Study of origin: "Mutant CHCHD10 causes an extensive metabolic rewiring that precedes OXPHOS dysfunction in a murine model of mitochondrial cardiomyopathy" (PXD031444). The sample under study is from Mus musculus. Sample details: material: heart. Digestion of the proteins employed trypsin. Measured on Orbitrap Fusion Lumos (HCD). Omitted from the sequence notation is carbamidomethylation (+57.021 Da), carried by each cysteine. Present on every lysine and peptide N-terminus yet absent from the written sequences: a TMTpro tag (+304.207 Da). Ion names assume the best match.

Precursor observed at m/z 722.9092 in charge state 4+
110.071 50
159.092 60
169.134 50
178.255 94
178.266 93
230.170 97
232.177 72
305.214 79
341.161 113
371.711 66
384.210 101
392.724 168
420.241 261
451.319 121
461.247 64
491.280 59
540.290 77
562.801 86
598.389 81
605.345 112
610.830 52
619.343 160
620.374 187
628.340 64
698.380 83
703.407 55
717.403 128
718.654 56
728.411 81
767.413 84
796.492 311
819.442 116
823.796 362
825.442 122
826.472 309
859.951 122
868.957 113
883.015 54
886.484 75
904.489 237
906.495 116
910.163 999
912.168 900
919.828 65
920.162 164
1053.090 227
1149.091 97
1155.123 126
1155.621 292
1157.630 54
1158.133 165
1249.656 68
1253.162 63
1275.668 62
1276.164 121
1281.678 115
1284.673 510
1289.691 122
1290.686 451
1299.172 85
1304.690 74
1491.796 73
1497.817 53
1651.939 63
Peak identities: 823.796 -> y19³⁺, 796.492 -> y4, 826.472 -> y12²⁺, 420.241 -> b1, 1053.090 -> y16²⁺, 620.374 -> y8²⁺, 392.724 -> b4²⁺, 619.343 -> b8²⁺, 717.403 -> b10²⁺, 859.951 -> b13-H2O²⁺, 825.442 -> b12²⁺, 451.319 -> y1, 868.957 -> b13²⁺, 341.161 -> internal PGW, 384.210 -> b4-NH3²⁺, 562.801 -> b7²⁺, 767.413 -> b4-NH3, 698.380 -> b16³⁺, 728.411 -> y10²⁺, 598.389 -> y2, 305.214 -> tag ion, 628.340 -> b3, 461.247 -> b6-NH3²⁺, 1651.939 -> y12, 159.092 -> immonium W, 491.280 -> b2, 718.654 -> precursor-NH3⁴⁺, 883.015 -> y13²⁺, 610.830 -> b8-NH3²⁺, 110.071 -> immonium H
Plausible peptides:
- DAHRPGWLPVSESVTRPTFK (prob. 99%)
PTMs: only the fixed ones
Molecular formula: C119[13C]14H208N32[15N]4O35
Calculated monoisotopic mass: 2887.5954 Da
Precursor error: +4.3 ppm
Backbone bonds with an ion: 12 of 19
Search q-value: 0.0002
Protein's organism: Mus musculus
Precursor neutral mass: 2887.608 Da
Residues whose order the peaks leave open: P5-W7, P9-V10, S11-E12, V14-R16, P17-T18